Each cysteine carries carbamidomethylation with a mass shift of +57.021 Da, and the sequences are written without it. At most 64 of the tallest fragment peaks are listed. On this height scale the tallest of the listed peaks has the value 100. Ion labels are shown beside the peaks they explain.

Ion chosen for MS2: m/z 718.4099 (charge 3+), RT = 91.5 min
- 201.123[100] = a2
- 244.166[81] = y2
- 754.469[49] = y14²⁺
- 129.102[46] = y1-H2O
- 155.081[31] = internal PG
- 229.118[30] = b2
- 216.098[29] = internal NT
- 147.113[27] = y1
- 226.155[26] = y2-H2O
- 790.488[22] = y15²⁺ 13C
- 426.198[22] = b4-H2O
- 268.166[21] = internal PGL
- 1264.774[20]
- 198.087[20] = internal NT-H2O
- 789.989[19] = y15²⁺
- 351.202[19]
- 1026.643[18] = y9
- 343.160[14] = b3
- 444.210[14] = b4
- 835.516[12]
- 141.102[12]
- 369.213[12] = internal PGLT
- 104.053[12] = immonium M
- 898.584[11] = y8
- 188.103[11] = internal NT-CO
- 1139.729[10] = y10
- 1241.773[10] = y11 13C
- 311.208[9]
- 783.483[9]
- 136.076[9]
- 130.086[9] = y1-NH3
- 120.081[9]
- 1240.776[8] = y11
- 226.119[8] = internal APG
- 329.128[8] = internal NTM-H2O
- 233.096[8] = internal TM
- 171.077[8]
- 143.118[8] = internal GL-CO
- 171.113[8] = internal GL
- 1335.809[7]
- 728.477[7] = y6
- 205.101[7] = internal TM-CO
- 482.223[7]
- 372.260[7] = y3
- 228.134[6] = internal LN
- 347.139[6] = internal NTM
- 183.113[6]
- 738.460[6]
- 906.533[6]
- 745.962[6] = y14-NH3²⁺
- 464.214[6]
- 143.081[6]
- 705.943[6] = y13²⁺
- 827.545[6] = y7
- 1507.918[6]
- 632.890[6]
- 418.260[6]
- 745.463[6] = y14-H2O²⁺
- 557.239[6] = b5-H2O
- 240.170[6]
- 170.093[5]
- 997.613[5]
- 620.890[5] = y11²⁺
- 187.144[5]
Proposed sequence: DLNTMAPGLTIQAVRVTKPK [confident]
Calculated monoisotopic mass: 2152.2038 Da
Protein: Erlin-1 (Erlin1, Q91X78)
Protein's organism: Mus musculus
Measured neutral mass: 2152.208 Da

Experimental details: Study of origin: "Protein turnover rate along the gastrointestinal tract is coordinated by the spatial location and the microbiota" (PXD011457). Source organism: Mus musculus. Sample conditions: fraction: SAX fraction pH 11. Protein digestion was performed with trypsin. For these spectra the fragmentation method was HCD.